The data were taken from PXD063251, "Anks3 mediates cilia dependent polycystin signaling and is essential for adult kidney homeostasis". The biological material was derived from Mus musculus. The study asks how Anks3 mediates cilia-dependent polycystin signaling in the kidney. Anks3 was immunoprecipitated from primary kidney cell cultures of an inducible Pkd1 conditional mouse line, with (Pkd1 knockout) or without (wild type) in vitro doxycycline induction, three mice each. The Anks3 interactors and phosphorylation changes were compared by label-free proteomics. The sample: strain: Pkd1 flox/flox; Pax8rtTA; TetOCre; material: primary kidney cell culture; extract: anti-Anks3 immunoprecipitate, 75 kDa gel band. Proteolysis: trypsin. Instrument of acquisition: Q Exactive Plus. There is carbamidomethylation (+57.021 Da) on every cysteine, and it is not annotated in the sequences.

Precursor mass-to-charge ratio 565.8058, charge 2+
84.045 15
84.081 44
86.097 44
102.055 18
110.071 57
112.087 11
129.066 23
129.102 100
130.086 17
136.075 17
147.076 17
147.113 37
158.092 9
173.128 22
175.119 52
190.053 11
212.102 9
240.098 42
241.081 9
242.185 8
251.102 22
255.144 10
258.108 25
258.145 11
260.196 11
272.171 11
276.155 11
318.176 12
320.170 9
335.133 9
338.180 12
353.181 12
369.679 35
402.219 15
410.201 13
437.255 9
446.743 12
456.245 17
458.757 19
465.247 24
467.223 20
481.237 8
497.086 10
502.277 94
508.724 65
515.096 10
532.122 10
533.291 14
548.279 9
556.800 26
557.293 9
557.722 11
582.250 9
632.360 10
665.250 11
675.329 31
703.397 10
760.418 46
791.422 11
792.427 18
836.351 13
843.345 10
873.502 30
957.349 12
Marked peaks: 147.113 (y1) | 276.155 (y2) | 533.291 (y4) | 632.360 (y5) | 703.397 (y6) | 760.418 (y7) | 873.502 (y8) | 437.255 (y8²⁺) | 258.108 (b2) | 129.102 (y1-H2O) | 130.086 (y1-NH3) | 258.145 (y2-H2O) | 240.098 (b2-H2O) | 241.081 (b2-NH3) | 353.181 (b3-H2O) | 410.201 (b4-H2O) | 481.237 (b5-H2O) | 102.055 (a1) | 556.800 (parent-H2O²⁺) | 557.293 (parent-NH3²⁺) | 84.045 (immonium E-H2O) | 84.081 (immonium K-NH3) | 86.097 (immonium L/I)
Leading candidate: EQLGAVKEEK
P(correct): 0.99
Monoisotopic mass: 1129.5979 Da
Precursor mass error: -0.8 ppm
Cleavages seen: 7 of 9
Species: Mus musculus
Precursor neutral mass: 1129.597 Da